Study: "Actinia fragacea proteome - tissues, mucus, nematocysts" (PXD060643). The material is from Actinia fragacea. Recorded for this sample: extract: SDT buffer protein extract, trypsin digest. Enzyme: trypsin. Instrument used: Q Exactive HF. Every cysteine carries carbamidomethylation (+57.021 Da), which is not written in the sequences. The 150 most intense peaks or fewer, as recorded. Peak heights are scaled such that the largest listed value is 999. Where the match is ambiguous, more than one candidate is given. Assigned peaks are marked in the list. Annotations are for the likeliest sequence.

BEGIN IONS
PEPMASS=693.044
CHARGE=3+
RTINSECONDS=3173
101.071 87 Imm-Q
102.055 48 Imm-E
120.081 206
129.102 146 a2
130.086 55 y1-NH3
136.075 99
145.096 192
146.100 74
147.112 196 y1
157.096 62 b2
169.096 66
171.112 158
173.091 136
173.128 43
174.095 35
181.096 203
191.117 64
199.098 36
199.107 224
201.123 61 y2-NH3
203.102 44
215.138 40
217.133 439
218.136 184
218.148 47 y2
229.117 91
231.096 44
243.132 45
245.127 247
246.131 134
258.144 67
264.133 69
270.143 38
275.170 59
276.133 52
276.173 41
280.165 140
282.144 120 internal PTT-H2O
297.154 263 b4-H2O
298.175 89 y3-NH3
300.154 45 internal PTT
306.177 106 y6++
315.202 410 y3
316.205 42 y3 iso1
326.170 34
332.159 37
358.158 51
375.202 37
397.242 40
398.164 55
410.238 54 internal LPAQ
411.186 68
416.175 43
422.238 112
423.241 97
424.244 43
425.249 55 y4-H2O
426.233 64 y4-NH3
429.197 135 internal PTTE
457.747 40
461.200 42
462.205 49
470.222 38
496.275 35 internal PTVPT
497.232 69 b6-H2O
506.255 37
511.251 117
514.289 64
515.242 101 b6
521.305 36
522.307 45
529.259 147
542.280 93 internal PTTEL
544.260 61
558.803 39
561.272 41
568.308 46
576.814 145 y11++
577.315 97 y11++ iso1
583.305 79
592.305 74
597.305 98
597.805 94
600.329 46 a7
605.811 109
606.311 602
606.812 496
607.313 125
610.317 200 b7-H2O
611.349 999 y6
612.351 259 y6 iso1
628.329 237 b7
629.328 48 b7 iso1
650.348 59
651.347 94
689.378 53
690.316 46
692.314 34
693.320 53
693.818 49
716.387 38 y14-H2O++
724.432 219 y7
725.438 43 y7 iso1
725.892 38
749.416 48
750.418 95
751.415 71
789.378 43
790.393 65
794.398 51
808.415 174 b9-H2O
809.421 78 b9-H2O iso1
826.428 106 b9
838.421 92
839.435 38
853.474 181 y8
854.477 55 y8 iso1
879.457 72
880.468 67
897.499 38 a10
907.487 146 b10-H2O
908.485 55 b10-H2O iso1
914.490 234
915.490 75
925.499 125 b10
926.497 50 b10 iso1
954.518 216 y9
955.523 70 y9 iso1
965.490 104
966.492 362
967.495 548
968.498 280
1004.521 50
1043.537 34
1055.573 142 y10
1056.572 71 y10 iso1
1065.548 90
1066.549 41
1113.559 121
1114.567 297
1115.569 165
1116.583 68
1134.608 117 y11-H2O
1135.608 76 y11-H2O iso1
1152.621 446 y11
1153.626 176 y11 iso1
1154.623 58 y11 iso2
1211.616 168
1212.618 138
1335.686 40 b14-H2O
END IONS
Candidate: VGGTAELPTVPTTELPAQPAK (confident)
Modified residues: none; Elemental formula: C92H153N23O31; Calculated monoisotopic mass: 2076.1103 Da; Intensity explained: 41%; Bonds covered: 13 of 20; Source protein: Charged multivesicular body protein 4b-like (LOC116300389, A0A6P8IEC3); Protein positions: 177-197